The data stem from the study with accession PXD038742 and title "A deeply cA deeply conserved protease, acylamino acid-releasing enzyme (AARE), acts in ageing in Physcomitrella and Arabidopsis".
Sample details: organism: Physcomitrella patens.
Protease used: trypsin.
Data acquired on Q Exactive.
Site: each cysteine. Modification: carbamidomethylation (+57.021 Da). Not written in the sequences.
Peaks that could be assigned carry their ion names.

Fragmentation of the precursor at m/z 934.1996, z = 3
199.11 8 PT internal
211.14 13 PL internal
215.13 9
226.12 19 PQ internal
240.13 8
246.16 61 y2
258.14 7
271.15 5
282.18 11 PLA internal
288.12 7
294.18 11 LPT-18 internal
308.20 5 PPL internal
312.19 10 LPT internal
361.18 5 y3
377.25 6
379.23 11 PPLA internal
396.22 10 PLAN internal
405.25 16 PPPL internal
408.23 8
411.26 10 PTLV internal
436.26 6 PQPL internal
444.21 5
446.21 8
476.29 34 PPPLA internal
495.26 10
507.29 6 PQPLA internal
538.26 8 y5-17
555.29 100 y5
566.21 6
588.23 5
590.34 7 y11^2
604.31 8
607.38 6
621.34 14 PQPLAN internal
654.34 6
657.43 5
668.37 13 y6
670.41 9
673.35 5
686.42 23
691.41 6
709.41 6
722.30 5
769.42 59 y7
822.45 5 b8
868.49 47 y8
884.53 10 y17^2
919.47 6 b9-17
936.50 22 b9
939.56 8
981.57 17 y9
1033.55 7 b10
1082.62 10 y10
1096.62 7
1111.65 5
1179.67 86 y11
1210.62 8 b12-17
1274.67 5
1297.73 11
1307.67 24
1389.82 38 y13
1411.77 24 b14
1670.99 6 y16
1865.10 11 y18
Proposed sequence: ALMPQPLANPPPLAPLPTLVTLPPDAR, near certain, 99%
Molecular formula: C130H214N32O34S
Precursor error: +1.7 ppm
Matched intensity: 77%
Bond coverage: 14 of 26
Neutral mass: 2799.577 Da
Residues whose order the peaks leave open: A1-A8, P12-A14, P15-L16, A26-R27